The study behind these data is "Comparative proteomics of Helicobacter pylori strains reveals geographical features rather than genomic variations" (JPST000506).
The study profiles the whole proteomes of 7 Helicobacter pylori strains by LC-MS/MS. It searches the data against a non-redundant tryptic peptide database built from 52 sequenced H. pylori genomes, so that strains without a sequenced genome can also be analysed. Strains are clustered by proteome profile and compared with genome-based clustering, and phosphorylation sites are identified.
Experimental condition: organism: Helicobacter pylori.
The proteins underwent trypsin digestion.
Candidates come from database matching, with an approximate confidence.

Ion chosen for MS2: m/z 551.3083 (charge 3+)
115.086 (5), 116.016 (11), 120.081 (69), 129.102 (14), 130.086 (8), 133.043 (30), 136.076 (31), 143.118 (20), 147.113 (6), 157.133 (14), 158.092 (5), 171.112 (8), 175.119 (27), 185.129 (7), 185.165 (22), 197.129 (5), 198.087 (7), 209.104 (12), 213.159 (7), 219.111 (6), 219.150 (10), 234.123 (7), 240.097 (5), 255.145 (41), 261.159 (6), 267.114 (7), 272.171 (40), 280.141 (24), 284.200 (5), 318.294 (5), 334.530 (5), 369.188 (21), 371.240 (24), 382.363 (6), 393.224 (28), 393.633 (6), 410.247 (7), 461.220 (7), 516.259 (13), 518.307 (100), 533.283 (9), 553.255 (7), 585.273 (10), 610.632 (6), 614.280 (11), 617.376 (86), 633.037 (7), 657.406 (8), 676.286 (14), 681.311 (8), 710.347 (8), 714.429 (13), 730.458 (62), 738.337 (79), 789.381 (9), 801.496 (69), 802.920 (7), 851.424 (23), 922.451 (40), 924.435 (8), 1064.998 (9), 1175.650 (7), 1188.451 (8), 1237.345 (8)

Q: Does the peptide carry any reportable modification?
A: Yes. Modification entry: carbamidomethylation on C5.

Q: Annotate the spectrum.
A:
120.08: immonium F
133.04: immonium C(cam)
143.12: internal GL-CO
157.13: internal AL-CO
158.09: y1-NH3
171.11: internal GL
175.12: y1
185.13: internal AL
185.17: internal LV-CO
197.13: internal VP
209.10: b2
213.16: internal LV
255.15: y2-NH3
272.17: y2
280.14: b3
284.20: internal ALV
371.24: y3
393.22: b4
518.31: y4
553.26: b5
617.38: y5
681.31: b6
710.35: a7
730.46: y6
738.34: b7
801.50: y7
851.42: b8
922.45: b9

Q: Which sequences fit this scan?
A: HAALC(cam)QGLALVFVPR
Est. probability: 0.99
Could also be: nothing close

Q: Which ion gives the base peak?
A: m/z 518.307 is assigned as y4, that is, the last 4 residues (FVPR), charge 1+.